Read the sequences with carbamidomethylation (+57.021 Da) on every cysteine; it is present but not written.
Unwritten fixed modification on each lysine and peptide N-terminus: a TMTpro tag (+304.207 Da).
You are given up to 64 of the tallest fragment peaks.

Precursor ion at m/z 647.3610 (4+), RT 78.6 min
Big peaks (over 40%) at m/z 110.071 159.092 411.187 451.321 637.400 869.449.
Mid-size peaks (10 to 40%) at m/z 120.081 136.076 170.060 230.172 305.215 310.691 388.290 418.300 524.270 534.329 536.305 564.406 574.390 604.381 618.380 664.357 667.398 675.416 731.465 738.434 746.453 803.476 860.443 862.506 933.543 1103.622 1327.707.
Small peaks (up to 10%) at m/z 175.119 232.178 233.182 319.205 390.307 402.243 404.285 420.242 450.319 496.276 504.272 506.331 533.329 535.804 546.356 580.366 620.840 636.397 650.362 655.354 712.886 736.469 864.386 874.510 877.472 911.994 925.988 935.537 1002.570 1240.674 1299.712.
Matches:
  IWAAGAGATHSPPTDLVWK: 0.99
Mods: only the fixed ones; Precursor error: -4.0 ppm; Bond coverage: 15 of 18; Taxon: Homo sapiens; Neutral mass: 2585.415 Da; Order not shown by the fragments: G7-A8, P13-D15
Explained peaks:
imm H	110.07
imm W	159.09
intact tag	305.22
y2-NH3 2+	310.69
y2 2+	319.21
a1	390.31
int(PPTD)	411.19
b1	418.30
y1	451.32
int(PPTDL)	524.27
b2	604.38
b10 2+	620.84
y2	637.40
b11-H2O 2+	655.35
b11 2+	664.36
b3	675.42
b12 2+	712.89
y3	736.47
b4	746.45
b5	803.48
b15-H2O 2+	860.44
b15 2+	869.45
b6	874.51
y15-H2O 2+	911.99
b16 2+	925.99
b8	1002.57
b9	1103.62
b10	1240.67
a11	1299.71
b11	1327.71

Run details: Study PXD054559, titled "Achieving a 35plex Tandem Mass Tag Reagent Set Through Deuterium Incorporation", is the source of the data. Sampled organism(s): Homo sapiens. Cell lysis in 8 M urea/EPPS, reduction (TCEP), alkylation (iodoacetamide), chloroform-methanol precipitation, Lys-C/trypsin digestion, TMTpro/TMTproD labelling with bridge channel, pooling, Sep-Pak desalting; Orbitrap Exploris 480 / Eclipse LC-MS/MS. Sample details: material: cells. Digestion enzyme: trypsin. Fragmentation by HCD.